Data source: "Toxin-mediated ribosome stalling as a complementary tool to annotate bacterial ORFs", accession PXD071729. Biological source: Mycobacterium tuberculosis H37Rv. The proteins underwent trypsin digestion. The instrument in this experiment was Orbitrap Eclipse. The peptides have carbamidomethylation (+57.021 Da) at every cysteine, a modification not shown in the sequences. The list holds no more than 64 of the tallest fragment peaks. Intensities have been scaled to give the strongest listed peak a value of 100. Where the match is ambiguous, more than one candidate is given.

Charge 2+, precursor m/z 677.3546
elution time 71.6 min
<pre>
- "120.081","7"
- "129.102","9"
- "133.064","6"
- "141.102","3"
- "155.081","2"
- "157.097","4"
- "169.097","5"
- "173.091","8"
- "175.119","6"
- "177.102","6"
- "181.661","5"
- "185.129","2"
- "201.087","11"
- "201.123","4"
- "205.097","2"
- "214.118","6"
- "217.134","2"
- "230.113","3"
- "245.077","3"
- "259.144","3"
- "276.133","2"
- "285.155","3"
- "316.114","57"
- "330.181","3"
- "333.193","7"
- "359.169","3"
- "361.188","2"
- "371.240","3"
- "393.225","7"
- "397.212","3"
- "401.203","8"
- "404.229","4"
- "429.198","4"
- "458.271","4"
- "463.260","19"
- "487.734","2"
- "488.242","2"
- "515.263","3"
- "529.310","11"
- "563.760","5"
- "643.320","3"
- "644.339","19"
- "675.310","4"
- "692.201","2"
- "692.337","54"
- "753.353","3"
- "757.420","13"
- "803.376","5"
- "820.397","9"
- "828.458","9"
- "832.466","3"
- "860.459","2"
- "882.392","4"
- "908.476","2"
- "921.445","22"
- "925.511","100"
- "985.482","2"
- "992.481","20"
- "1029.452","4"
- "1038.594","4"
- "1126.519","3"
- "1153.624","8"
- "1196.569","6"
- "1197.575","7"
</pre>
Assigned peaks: y1 +R 175.119, y3 +PV 371.240, y4 +S 458.271, y5 +A 529.310, y6 +D 644.339, y7 +I 757.420, y8 +A 828.458, y9 +P 925.511, y9++ 463.260, y10 +L 1038.594, y11 +D 1153.624, b2 +AE 201.087, b3 +D 316.114, b4 +L 429.198, y9-NH3 908.476, a2 173.091, a4 401.203, int PA-CO 141.102, int PA 169.097, int AI 185.129, int ED 245.077, int DLPA 397.212
Peptide matches:
1. AEDLPAIDASPVR [almost certain, 99%]
PTMs: none
Elemental formula: C58H96N16O21
Error: +0.8 ppm
Explained intensity: 54%
Cleavages seen: 10 of 12
Organism: Mycobacterium tuberculosis
Observed mass: 1352.695 Da
Probably co-isolated: GVGFATQPSDAFR/2 at m/z 676.83, with b2 157.097, b3 214.118, b4 361.188, y3 393.225, y6 692.337, y7 820.397, y8 921.445, y9 992.481, y11 1196.569